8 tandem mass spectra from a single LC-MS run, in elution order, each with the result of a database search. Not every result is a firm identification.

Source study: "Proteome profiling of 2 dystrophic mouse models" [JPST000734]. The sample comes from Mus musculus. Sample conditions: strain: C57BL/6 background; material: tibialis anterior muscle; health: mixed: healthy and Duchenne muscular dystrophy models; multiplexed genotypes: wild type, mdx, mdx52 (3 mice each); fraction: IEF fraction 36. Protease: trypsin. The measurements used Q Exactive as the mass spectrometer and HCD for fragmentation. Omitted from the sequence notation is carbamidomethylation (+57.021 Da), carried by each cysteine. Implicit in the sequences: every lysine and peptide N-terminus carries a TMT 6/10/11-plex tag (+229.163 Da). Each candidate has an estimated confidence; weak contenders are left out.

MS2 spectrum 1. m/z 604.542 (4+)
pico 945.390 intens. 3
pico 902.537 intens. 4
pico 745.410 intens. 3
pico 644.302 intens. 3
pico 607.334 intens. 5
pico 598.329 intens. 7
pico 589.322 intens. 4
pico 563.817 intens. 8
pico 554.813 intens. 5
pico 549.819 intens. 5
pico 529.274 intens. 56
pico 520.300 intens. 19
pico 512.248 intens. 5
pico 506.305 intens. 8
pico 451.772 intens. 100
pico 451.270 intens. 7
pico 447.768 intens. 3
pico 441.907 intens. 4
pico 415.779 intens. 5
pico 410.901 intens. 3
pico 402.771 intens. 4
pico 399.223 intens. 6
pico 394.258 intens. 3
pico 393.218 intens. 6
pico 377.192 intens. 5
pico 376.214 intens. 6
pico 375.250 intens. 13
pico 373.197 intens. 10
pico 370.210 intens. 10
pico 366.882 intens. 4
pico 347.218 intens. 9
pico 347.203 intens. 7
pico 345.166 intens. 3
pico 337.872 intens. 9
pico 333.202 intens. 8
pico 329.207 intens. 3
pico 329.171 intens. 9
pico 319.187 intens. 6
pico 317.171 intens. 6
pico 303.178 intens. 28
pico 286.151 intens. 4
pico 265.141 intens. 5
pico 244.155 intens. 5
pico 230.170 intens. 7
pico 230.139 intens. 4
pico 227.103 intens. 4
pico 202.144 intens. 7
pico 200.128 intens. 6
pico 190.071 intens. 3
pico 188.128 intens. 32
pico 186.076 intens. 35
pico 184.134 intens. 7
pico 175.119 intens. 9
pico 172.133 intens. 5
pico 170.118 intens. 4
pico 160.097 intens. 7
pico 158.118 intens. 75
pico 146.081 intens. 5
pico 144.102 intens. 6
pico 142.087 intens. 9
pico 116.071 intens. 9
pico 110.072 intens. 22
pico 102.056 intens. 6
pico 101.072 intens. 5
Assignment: KE[Methyl]GDHSSQEGDEDPEQR
Reliability: probable
Theoretical neutral mass: 2414.1352 Da; Cleavages seen: 10 of 16; Protein's organism: Mus musculus; Measured neutral mass: 2414.139 Da
Peak identities:
451.772 → b4++
529.274 → y4
303.178 → y2
110.072 → imm. H
520.300 → b5++
175.119 → y1
563.817 → b6++
230.170 → whole tag
347.203 → b5+++
598.329 → b7-H2O++
376.214 → b6+++
102.056 → imm. E
101.072 → imm. Q
554.813 → b6-H2O++
265.141 → y4++
607.334 → b7++
512.248 → y4-NH3
286.151 → y2-NH3
902.537 → b4
227.103 → int. PE
945.390 → y8
394.258 → b3++
644.302 → y5

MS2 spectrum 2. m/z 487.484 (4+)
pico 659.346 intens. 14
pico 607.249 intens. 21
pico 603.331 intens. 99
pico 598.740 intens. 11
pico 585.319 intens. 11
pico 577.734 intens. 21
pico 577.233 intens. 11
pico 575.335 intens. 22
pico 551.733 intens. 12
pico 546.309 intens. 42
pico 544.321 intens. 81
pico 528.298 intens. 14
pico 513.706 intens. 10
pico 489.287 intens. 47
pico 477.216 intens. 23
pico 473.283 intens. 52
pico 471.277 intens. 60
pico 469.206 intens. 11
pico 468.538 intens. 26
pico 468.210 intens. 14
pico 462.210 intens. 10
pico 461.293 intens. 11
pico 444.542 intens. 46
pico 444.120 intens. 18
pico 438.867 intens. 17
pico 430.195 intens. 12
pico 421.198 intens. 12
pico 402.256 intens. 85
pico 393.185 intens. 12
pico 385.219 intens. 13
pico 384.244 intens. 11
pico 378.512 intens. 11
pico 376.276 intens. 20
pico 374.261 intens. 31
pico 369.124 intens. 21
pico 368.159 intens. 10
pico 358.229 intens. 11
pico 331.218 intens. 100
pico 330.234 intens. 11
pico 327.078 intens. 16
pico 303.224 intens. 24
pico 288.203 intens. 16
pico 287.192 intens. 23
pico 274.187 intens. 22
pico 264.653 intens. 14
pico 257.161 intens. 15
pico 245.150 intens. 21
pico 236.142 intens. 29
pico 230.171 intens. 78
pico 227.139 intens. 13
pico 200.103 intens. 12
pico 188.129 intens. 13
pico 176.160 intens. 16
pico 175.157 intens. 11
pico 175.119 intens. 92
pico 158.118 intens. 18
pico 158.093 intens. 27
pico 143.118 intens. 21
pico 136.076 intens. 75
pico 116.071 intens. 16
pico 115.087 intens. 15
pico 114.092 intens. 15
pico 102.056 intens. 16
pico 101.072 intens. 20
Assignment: TASGGIENYQDAAQVR with a calcium ion in place of two protons (+37.947 Da); the site is not settled
Reliability: probable
Protein's organism: Mus musculus; Measured neutral mass: 1945.907 Da
Peak identities:
331.218 → b1
603.331 → b5
175.119 → y1
402.256 → b2
544.321 → y5
230.171 → whole tag
136.076 → imm. Y
471.277 → b3-H2O
473.283 → y4
489.287 → b3
546.309 → b4
374.261 → a2
158.093 → y1-NH3
303.224 → a1
575.335 → a5
274.187 → y2
607.249 → y10-H2O++
101.072 → imm. Q
102.056 → imm. E
257.161 → y2-NH3
528.298 → b4-H2O
385.219 → y3-NH3
200.103 → int. AQ
551.733 → y9++
461.293 → a3
384.244 → b2-H2O
585.319 → b5-H2O

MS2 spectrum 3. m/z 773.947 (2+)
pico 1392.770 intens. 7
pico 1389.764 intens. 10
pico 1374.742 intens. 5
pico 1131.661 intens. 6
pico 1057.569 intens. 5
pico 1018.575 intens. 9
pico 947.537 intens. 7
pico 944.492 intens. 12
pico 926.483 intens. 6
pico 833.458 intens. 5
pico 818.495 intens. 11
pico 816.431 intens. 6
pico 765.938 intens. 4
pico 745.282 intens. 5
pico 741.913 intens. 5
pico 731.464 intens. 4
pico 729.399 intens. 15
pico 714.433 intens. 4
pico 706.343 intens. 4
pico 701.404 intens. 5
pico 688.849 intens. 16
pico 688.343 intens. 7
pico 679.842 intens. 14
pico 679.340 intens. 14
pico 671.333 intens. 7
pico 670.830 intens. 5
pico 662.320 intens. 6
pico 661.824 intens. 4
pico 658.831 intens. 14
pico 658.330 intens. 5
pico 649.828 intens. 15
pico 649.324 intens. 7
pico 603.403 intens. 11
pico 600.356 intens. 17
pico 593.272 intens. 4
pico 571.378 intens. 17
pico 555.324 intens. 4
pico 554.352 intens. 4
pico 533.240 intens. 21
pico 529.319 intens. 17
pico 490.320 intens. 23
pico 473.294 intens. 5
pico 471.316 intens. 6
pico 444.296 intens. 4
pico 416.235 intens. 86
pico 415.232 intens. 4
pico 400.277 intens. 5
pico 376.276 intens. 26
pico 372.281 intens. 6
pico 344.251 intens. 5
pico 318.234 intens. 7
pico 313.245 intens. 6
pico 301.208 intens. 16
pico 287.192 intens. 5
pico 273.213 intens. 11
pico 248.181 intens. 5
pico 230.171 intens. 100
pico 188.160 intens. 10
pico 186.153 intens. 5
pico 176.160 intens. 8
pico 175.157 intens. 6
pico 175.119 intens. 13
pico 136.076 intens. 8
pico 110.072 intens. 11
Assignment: no peptide assigned
Measured neutral mass: 1545.879 Da

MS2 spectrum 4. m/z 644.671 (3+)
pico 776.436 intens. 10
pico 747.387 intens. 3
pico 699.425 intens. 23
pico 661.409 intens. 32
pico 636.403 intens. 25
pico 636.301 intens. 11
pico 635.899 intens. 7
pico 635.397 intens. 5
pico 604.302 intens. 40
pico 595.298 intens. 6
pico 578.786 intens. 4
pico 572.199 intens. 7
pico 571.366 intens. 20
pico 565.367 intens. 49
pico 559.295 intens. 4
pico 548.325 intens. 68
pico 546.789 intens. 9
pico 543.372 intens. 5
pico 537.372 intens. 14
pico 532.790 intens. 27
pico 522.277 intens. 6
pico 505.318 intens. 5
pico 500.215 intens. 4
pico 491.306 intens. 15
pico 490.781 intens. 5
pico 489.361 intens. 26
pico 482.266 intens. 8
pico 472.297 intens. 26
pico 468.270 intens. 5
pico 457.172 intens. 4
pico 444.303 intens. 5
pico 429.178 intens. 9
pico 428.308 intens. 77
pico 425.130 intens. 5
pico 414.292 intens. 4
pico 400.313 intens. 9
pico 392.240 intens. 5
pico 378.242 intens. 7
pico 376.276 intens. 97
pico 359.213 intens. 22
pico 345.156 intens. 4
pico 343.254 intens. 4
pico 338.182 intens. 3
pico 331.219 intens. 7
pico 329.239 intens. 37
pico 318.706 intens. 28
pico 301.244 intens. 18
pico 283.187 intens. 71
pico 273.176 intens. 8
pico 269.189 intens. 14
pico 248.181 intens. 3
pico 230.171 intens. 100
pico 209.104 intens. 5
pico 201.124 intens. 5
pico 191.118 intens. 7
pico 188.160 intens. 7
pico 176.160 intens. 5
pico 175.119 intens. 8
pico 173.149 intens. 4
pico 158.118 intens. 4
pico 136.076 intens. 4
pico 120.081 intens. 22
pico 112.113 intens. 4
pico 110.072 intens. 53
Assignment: VVHAFD[Dehydrated]M[Oxidation]EDLGDK
Reliability: likely
Other candidates: VVHAFDM[Oxidation]E[Dehydrated]DLGDK (unlikely)
Protein's organism: Mus musculus; Measured neutral mass: 1930.991 Da
Peak identities, taking the likeliest candidate:
230.171 → whole tag
376.276 → y1
428.308 → b2
283.187 → b3++
548.325 → y3
110.072 → imm. H
565.367 → b3
329.239 → b1
661.409 → y4
318.706 → b4++
636.403 → b4
120.081 → imm. F
301.244 → a1
491.306 → y2
537.372 → a3
636.301 → b9++
776.436 → y5
400.313 → a2
392.240 → b5++
209.104 → int. HA
578.786 → b8++

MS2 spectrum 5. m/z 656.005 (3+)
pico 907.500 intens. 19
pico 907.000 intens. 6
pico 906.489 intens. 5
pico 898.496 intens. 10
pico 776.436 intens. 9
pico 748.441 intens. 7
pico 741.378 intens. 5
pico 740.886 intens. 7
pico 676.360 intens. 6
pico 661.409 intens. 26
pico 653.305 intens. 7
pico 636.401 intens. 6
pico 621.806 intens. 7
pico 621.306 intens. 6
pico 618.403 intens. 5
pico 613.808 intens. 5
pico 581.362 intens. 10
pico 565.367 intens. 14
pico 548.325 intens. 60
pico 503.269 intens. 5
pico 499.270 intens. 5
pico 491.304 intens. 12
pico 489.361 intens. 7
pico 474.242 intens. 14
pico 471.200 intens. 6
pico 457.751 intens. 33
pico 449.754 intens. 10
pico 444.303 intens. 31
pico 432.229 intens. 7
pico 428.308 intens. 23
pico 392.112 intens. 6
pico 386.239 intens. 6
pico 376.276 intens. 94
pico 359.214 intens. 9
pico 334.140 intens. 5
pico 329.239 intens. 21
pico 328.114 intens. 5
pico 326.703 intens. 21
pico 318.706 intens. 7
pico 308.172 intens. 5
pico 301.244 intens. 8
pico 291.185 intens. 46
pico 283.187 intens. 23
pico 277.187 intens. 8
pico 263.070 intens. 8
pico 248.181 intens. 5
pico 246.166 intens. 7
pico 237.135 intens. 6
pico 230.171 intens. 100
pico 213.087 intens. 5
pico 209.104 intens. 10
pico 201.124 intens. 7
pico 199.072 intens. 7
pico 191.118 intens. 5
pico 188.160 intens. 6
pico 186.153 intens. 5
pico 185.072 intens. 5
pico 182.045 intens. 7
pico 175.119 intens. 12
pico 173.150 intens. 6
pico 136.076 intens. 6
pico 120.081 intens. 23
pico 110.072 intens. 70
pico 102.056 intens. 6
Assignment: none found
Measured neutral mass: 1964.993 Da

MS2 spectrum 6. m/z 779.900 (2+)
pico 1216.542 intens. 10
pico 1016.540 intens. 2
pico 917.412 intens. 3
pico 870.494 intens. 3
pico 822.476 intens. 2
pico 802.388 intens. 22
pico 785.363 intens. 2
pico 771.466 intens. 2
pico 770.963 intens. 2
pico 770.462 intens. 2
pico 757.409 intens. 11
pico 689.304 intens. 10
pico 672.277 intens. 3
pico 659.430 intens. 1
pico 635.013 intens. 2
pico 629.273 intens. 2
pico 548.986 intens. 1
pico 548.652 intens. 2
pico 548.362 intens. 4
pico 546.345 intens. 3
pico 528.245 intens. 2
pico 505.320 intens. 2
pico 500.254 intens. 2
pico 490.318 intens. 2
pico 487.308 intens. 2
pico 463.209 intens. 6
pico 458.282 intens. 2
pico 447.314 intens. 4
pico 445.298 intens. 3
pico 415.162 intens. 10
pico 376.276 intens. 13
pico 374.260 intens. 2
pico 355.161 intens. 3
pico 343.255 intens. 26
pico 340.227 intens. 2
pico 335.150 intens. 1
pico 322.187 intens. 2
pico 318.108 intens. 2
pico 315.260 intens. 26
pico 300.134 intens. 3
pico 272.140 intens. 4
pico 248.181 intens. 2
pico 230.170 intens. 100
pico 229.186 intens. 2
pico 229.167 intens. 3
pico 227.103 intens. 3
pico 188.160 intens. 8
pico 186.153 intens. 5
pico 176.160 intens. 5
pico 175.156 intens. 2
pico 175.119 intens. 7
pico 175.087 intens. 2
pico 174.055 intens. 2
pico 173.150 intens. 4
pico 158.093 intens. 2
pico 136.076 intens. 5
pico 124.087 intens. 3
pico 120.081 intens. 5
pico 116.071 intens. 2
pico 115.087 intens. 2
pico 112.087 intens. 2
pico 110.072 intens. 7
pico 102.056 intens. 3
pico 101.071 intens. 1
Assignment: LPW[Oxidation]DIPEQCR
Reliability: possible
Other candidates: LP[Oxidation]WDIPEQCR (unlikely)
Measured neutral mass: 1557.785 Da
Peak identities, taking the likeliest candidate:
230.170 → whole tag
315.260 → a1
343.255 → b1
802.388 → y6
757.409 → b4
689.304 → y5
1216.542 → y9
415.162 → int. PW[Oxidation]D
175.119 → y1
463.209 → y3
672.277 → y5-NH3
355.161 → int. PEQ
917.412 → y7
102.056 → imm. E
870.494 → b5
158.093 → y1-NH3
785.363 → y6-NH3
112.087 → imm. R-NH3
528.245 → int. PW[Oxidation]DI
335.150 → y2
101.071 → imm. Q

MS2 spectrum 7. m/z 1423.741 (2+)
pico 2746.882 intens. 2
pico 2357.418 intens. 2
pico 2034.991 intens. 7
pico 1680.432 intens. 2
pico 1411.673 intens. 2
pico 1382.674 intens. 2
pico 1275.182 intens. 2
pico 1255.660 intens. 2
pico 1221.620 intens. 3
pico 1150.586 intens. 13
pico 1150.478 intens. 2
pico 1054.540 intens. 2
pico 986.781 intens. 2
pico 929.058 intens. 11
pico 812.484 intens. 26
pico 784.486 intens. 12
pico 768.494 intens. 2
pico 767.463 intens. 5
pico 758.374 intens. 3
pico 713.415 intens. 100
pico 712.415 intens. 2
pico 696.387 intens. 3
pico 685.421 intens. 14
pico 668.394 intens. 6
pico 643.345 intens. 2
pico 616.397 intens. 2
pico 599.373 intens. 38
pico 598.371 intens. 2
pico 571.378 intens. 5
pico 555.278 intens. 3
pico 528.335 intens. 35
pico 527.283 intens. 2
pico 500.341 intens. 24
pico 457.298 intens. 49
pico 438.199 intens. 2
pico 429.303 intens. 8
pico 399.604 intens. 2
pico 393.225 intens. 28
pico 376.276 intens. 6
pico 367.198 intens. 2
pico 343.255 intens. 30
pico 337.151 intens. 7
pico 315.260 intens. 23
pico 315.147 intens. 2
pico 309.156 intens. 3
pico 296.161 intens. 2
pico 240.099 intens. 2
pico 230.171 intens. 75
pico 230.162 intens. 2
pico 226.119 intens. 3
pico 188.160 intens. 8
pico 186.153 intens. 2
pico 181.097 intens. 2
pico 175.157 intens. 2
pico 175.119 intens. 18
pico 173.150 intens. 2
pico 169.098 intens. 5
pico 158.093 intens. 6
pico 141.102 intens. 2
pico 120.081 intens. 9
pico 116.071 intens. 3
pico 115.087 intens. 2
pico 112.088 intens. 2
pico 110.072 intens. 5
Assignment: LNAANVPAGTEVVCAPPTAYIDFAR
Reliability: probable
Theoretical neutral mass: 2845.4636 Da; Cleavages seen: 10 of 24; Protein's organism: Mus musculus; Measured neutral mass: 2845.467 Da; Specificity: one end was not made by the enzyme
Peak identities:
713.415 → b5
230.171 → whole tag
457.298 → b2
599.373 → b4
528.335 → b3
343.255 → b1
393.225 → y3
812.484 → b6
500.341 → a3
315.260 → a1
175.119 → y1
685.421 → a5
1150.586 → y10
784.486 → a6
120.081 → imm. F
429.303 → a2
2034.991 → y19
158.093 → y1-NH3
571.378 → a4
169.098 → int. PA
226.119 → int. PAG
1221.620 → y11
696.387 → b5-NH3
555.278 → int. PAGTEV
141.102 → int. PA-CO
296.161 → int. PPT
112.088 → imm. R-NH3
643.345 → int. PPTAYI
367.198 → int. APPT

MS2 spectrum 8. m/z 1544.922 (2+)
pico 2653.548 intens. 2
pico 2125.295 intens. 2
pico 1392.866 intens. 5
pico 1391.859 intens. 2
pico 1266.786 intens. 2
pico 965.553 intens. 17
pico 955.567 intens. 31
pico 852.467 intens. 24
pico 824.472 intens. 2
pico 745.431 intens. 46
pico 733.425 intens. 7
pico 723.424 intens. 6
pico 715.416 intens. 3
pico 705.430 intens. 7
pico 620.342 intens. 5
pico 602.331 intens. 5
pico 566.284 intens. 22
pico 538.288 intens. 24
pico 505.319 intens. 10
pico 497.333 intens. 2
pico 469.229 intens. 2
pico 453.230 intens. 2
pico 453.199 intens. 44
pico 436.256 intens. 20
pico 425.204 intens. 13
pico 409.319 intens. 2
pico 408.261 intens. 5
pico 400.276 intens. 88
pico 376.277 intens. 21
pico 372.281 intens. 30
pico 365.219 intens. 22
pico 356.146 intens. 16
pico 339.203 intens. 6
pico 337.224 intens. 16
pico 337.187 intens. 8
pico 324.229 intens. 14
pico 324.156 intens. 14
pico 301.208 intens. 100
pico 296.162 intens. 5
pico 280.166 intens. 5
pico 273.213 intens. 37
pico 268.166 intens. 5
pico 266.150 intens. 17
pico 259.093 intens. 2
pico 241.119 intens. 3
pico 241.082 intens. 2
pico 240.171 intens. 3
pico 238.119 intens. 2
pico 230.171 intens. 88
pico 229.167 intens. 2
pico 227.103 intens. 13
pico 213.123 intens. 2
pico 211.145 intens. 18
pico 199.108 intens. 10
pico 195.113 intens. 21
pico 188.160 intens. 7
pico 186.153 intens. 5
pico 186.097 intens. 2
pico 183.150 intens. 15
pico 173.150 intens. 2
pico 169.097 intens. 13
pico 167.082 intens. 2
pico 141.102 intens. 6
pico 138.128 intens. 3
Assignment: AVPPEEIPPAVAPSIPLLLPLPE[Methyl]EK
Reliability: possible
Measured neutral mass: 3087.829 Da
Peak identities:
301.208 → b1
400.276 → b2
230.171 → whole tag
745.431 → y4
453.199 → int. PPEE
273.213 → a1
955.567 → y6
372.281 → a2
852.467 → b6
566.284 → int. PPEEI
365.219 → int. PPAV
195.113 → int. PP
376.277 → y1
436.256 → int. PPAVA
211.145 → int. IP
266.150 → int. PPA
965.553 → b7
356.146 → int. PEE
183.150 → int. IP-CO
324.229 → int. IPL
324.156 → int. PPE
169.097 → int. PA
227.103 → int. PE
505.319 → y2
199.108 → int. PE-CO
723.424 → b5
141.102 → int. PA-CO
339.203 → int. PAVA
268.166 → int. PAV
241.119 → int. PE[Methyl]
259.093 → int. EE
241.082 → int. EE-H2O
469.229 → int. PEEI
497.333 → b3
213.123 → int. PE[Methyl]-CO
824.472 → a6